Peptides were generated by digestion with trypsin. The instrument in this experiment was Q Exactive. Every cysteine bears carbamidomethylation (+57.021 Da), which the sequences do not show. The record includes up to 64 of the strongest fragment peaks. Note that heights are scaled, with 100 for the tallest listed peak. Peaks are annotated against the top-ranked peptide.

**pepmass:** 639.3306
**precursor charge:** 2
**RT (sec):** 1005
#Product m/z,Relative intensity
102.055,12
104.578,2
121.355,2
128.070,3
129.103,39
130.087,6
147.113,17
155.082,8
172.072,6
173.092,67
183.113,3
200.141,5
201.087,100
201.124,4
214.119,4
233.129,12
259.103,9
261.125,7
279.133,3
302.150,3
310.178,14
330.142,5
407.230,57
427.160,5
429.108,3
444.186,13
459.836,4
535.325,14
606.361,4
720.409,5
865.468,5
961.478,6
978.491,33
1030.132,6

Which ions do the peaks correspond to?
201.09 is b2, 173.09 is a2, 407.23 is y3, 129.10 is y1-H2O, 978.49 is y9, 147.11 is y1, 535.33 is y4, 310.18 is y2, 102.06 is imm(E), 233.13 is int(PY-CO), 259.10 is int(NGS), 261.13 is int(PY), 130.09 is y1-NH3, 172.07 is int(NG), 961.48 is y9-NH3, 200.14 is int(AK), 330.14 is int(GSNA), 720.41 is y6, 214.12 is int(VN), 606.36 is y5

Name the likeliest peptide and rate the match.
AEVNGSNAKPYK (0.99)